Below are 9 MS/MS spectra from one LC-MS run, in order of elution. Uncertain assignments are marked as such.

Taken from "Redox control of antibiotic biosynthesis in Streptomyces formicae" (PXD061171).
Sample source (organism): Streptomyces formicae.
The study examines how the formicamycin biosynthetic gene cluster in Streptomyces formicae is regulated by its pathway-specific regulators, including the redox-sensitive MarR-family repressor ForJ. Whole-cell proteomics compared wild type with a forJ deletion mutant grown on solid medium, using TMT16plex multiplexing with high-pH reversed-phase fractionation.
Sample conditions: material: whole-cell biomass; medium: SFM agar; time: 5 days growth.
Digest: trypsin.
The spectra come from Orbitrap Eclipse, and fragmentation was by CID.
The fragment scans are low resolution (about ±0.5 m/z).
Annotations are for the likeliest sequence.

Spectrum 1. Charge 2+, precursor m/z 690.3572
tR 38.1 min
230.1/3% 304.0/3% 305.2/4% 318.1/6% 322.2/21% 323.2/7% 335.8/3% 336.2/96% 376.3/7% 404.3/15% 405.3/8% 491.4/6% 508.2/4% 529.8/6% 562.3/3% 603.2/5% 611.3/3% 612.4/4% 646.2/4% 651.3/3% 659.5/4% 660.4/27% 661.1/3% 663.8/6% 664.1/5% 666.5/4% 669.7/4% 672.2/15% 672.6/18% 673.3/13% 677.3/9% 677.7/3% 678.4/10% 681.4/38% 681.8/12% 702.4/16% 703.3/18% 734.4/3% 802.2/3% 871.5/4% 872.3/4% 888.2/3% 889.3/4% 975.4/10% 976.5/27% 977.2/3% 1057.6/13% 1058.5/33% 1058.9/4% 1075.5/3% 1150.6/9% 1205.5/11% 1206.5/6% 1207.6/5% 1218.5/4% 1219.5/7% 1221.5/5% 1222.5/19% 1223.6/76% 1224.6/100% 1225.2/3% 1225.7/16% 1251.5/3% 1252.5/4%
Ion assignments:
305.2	y2-NH3
322.2	y2
376.3	a1
404.3	b1
491.4	b2
508.2	y4
659.5	b4-H2O
660.4	b4-NH3
677.3	b4
681.8	p-NH3(2+)
702.4	y6
734.4	b5
871.5	b6
975.4	y9
1057.6	b8
ID: (+304.21)-VSGEGHGEFR picked at isotope +1
Est. probability: 0.99
Modifications: a TMTpro tag on the N-terminus
Molecular formula: C53[13C]7H92N16[15N]2O19
Bonds covered: 6 of 9
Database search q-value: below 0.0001
Source protein: Putative sialidase (KY5_7050c, A0A291QKH3)
Taxon: Streptomyces formicae

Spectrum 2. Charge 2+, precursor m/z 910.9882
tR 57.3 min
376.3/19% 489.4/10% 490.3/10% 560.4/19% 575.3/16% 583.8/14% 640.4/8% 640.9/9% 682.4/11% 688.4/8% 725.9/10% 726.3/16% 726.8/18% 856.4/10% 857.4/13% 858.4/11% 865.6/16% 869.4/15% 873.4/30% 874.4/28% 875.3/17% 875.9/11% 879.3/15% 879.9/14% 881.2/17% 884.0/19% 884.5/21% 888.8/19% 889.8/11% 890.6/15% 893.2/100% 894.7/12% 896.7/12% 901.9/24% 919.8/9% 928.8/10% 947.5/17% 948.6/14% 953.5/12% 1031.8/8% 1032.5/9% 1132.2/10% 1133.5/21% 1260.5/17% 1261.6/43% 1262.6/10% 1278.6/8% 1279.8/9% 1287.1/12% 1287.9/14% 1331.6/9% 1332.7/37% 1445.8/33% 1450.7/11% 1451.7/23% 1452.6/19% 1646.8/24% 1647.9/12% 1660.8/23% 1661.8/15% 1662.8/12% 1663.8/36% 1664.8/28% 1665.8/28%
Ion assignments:
376.3	b1
489.4	b2
560.4	b3
688.4	b5
856.4	y7-NH3
873.4	y7
947.5	b8
1260.5	y12
1331.6	y13
ID: (+304.21)-ALAGATGTPQVVC(+57.02)DR picked at isotope +1
Est. probability: 0.60
Alternatives: (+304.21)-ALAGATGTPQ(+0.98)VVC(+57.02)DR (0.15)
A deamidated peptide is hard to tell from a heavier isotope of the unmodified one.

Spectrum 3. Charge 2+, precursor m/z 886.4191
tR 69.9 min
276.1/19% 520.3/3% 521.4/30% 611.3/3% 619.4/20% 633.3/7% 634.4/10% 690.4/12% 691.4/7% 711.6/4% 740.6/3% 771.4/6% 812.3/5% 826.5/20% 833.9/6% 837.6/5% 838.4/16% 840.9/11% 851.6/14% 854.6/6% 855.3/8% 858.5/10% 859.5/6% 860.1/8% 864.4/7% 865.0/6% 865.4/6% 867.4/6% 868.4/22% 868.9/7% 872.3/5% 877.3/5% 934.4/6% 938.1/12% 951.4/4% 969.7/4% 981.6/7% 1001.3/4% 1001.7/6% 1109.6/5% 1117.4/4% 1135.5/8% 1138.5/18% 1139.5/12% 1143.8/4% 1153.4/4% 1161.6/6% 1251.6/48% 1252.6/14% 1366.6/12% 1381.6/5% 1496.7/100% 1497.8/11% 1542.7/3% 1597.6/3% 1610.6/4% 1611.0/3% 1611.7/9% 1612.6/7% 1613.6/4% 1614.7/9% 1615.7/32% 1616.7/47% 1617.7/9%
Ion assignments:
276.1	y2
521.4	b2
611.3	y5
634.4	b3
691.4	b4
771.4	y6
838.4	b5
934.4	y7
1001.7	b6
1138.5	y9
1139.5	y9 iso1
1161.6	b7
1251.6	y10
1252.6	y10 iso1
1366.6	y11
1381.6	b9
1496.7	b10
1497.8	b10 iso1
ID: (+304.21)-TN(+0.98)LGFYC(+57.02)GYDTR
Est. probability: 0.98
Modifications: a TMTpro tag on the N-terminus, deamidation on N2 and carbamidomethylation on C7
Molecular formula: C72[13C]7H115N17[15N]2O25S
Mass error: +1.6 ppm
Bonds covered: 9 of 11
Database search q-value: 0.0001
Source protein: Peptidoglycan binding-like domain-containing protein (KY5_5001c, A0A291QE88)
Taxon: Streptomyces formicae

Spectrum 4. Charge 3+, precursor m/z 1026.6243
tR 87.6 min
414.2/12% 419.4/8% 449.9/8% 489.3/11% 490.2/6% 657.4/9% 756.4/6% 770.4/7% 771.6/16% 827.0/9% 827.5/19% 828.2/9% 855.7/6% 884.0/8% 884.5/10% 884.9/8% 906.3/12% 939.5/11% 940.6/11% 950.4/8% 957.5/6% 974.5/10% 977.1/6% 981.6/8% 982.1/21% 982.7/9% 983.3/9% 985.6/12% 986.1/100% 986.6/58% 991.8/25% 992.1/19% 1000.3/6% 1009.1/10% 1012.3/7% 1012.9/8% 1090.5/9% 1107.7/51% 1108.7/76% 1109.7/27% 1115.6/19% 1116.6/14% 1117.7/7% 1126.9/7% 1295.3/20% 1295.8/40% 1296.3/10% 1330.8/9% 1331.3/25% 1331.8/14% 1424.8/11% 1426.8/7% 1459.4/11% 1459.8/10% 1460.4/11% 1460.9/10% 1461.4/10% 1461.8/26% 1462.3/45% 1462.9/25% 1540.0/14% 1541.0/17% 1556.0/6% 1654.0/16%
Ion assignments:
449.9	b7(2+)
489.3	b2
657.4	b4
756.4	b5
770.4	y12(2+)
771.6	y7
827.0	y13(2+)
827.5	b6
884.0	y14(2+)
939.5	y9
982.1	y16(2+)
986.1	b14(2+)
1090.5	y18(2+) or y11-NH3
1107.7	y11
1115.6	b9
1116.6	b9 iso1
1424.8	b12
1540.0	y12
ID: (+304.21)-IAPAVAAGC(+57.02)PVIIK(+304.21)PAPATPLATLR picked at isotope +1
Est. probability: 0.99
Modifications: a TMTpro tag on the N-terminus, carbamidomethylation on C9 and a TMTpro tag on K14
Molecular formula: C129[13C]14H244N32[15N]4O35S
Bonds covered: 12 of 24
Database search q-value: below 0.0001
Source protein: Aldehyde dehydrogenase (KY5_0939c, A0A291Q385)
Taxon: Streptomyces formicae

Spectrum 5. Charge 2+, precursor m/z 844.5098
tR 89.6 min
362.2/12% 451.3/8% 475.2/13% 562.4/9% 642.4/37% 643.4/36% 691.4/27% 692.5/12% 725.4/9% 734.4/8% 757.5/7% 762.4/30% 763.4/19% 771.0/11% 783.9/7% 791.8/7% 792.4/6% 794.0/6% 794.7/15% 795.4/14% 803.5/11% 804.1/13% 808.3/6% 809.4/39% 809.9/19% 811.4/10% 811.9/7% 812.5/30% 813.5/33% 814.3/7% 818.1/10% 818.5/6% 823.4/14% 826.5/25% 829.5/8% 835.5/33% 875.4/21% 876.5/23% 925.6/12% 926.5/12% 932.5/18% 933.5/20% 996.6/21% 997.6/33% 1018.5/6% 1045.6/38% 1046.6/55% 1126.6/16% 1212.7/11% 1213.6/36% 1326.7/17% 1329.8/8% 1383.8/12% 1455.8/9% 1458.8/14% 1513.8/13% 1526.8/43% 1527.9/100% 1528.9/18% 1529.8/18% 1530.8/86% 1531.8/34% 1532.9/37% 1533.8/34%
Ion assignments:
362.2	b1
475.2	b2
562.4	b3
642.4	y6
691.4	b4
692.5	b4 iso1
734.4	a5
762.4	b5
812.5	y8
875.4	b6
925.6	y9
932.5	b7
996.6	y10
1045.6	b8
1212.7	y12
ID: (+304.21)-GLSEALGLPSVIAR picked at isotope +1
Est. probability: 0.99
Modifications: a TMTpro tag on the N-terminus
Molecular formula: C69[13C]7H132N18[15N]2O22
Bonds covered: 8 of 13
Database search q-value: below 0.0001
Source protein: UDP-glucose 4-epimerase (KY5_0512, A0A291Q1C5)
Taxon: Streptomyces formicae

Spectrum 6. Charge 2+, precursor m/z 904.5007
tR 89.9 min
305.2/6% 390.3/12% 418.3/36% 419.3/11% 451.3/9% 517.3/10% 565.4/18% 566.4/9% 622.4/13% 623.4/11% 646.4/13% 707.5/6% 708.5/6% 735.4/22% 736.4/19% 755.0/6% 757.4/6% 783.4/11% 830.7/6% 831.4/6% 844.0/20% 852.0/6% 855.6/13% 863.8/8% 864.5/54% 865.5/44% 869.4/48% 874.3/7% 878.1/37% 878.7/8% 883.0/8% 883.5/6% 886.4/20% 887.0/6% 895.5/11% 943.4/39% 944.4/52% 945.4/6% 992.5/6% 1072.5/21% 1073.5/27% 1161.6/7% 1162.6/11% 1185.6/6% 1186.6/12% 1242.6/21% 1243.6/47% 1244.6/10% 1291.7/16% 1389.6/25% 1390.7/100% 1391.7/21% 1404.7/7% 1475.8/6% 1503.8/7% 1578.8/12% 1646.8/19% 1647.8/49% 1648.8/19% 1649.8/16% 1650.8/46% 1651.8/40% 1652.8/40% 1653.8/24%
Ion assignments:
390.3	a1
418.3	b1
419.3	b1 iso1
517.3	y5
565.4	b2
622.4	b3
646.4	y6
707.5	a4
735.4	b4
757.4	y7-H2O
864.5	b5
943.4	y9
1072.5	y10
1161.6	b8
1185.6	y11
1242.6	y12
1389.6	y13
ID: (+304.21)-LFGIEPAEELASAR picked at isotope +1
Est. probability: 0.99
Modifications: a TMTpro tag on the N-terminus
Molecular formula: C75[13C]7H132N18[15N]2O25
Bonds covered: 7 of 13
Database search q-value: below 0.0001
Source protein: Membrane protein (KY5_0393, A0A291Q105)
Taxon: Streptomyces formicae

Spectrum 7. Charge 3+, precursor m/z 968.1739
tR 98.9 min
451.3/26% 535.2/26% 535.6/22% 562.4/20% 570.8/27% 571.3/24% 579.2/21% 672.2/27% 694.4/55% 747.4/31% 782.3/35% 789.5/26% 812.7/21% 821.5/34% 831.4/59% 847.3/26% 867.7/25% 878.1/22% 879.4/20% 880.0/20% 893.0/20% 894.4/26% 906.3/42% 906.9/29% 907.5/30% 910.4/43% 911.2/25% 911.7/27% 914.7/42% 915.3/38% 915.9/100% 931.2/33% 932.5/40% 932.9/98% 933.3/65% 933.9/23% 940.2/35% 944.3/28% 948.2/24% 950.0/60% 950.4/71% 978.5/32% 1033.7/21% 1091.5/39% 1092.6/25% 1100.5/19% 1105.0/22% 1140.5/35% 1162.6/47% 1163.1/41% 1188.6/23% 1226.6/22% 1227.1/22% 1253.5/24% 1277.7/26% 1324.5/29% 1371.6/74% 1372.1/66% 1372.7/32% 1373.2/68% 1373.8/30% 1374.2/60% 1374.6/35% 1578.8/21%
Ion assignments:
451.3	y1
535.2	b8(2+)
570.8	b9(2+)
579.2	y2
694.4	y3
782.3	b5
789.5	y10(2+)
812.7	b14(2+)
831.4	y4
906.3	b15(2+)
978.5	y5
1091.5	y6
1092.6	y6 iso1
1105.0	b18(2+)
1140.5	b9
1162.6	b19(2+)
1226.6	b20(2+)
1253.5	b10
1277.7	y7
1324.5	b11
ID: (+304.21)-GEGYASEAALATAQWLFHDQK(+304.21) picked at isotope +1
Est. probability: 0.98
Modifications: a TMTpro tag on the N-terminus and a TMTpro tag on K21
Molecular formula: C119[13C]14H199N29[15N]4O39
Bonds covered: 12 of 20
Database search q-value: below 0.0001
Source protein: N-acetyltransferase domain-containing protein (KY5_1342c, A0A291Q3M1)
Taxon: Streptomyces formicae

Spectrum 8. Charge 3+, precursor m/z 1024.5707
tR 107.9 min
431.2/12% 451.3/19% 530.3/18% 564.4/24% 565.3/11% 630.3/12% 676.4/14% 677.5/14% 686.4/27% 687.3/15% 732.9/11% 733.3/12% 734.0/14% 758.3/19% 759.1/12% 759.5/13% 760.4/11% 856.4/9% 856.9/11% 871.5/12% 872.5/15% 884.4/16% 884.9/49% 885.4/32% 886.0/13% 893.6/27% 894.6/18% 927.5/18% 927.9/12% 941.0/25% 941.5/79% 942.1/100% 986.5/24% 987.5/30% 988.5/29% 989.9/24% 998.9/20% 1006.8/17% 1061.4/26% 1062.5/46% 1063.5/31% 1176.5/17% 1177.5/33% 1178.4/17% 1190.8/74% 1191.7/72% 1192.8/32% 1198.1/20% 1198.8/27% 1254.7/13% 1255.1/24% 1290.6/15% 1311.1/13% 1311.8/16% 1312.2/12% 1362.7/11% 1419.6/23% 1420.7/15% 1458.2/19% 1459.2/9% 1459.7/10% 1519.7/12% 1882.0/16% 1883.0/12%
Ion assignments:
451.3	y1
564.4	y2
565.3	y2 iso1
677.5	y3
733.3	b10(2+)
884.9	b13(2+)
893.6	y5
894.6	y5 iso1
941.5	b14(2+)
989.9	b15(2+)
1190.8	y8
1198.1	b19(2+)
1311.1	b21(2+)
ID: (+304.21)-SLRPDDFVDDVFGLPTVTDILK(+304.21) picked at isotope +1
Est. probability: 0.99
Modifications: a TMTpro tag on the N-terminus and a TMTpro tag on K22
Molecular formula: C128[13C]14H226N28[15N]4O42
Bonds covered: 8 of 21
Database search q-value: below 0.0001
Source protein: Transcription accessory protein (S1 RNA-binding domain) (KY5_7113c, A0A291QKA3)
Taxon: Streptomyces formicae

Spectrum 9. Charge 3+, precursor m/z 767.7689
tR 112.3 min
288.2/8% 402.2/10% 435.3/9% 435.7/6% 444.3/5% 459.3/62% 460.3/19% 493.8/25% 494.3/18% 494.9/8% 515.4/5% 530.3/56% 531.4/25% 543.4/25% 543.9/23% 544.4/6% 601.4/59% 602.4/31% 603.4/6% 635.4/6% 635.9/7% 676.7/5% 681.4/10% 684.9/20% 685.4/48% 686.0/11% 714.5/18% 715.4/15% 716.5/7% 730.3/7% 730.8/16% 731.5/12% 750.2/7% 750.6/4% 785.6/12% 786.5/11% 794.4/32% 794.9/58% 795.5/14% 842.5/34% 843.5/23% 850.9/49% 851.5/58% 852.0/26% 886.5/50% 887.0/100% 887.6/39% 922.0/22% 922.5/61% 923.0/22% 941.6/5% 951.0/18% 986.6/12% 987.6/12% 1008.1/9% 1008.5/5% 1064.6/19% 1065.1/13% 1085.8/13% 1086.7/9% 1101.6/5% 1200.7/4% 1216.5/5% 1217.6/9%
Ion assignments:
288.2	y2
402.2	y3
459.3	y4
460.3	y4 iso1
493.8	b7(2+)
515.4	b2
530.3	y5
531.4	y5 iso1
601.4	y6
714.5	y7
730.8	b11(2+)
750.2	b12-H2O(2+)
794.9	b13(2+)
842.5	y9
843.5	y9 iso1
851.5	b14(2+)
886.5	b15(2+)
922.5	b16(2+)
986.6	b7
1064.6	b19(2+)
1085.8	b8
1086.7	b8 iso1
1101.6	y11
1200.7	b9
1216.5	y12
ID: (+304.21)-PISITAVVDC(+57.02)VGALAAGNLR
Est. probability: 0.99
Modifications: a TMTpro tag on the N-terminus and carbamidomethylation on C10
Molecular formula: C94[13C]7H174N26[15N]2O30S
Mass error: +0.1 ppm
Bonds covered: 12 of 19
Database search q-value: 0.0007
Source protein: Uncharacterized protein (KY5_6404c, A0A291QIL1)
Taxon: Streptomyces formicae